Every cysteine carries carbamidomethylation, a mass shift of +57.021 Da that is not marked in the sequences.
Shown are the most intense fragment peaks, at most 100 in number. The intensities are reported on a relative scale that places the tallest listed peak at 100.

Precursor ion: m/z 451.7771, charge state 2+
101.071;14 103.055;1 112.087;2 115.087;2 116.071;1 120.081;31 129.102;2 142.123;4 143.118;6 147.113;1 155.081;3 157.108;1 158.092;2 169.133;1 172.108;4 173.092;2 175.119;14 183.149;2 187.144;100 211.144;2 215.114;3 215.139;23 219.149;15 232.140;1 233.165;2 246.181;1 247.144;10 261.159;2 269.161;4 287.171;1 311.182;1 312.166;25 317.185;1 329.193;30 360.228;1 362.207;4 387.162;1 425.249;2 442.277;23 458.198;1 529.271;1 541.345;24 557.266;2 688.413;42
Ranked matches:
* TLFVIPGR - 99%
Modified residues: none
Backbone bonds with an ion: 6 of 7
Measured neutral mass: 901.540 Da
What each peak is:
112.087	R-NH3 immonium
120.081	F immonium
155.081	internal-PG
157.108	y(1)-H2O+
158.092	y(1)-NH3+
175.119	y(1)+
183.149	internal-IP-CO
187.144	a(2)+
211.144	internal-IP
215.114	y(2)-NH3+
215.139	b(2)+
219.149	internal-FV-CO
232.140	y(2)+
233.165	internal-LF-CO
247.144	internal-FV
261.159	internal-LF
311.182	y(3)-H2O+
312.166	y(3)-NH3+
329.193	y(3)+
360.228	internal-LFV
362.207	b(3)+
425.249	y(4)-NH3+
442.277	y(4)+
541.345	y(5)+
688.413	y(6)+

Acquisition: Species sampled: Synechococcus elongatus PCC 7942 = FACHB-805. Experimental condition: strain: PCC 7942; material: isolated thylakoid membranes; genotype: wild type; medium: BG11; treatment: growth light (40 µmol photons m-2 s-1); time: 14 days. The enzyme used for digestion was trypsin. The mass spectrometer was Q Exactive.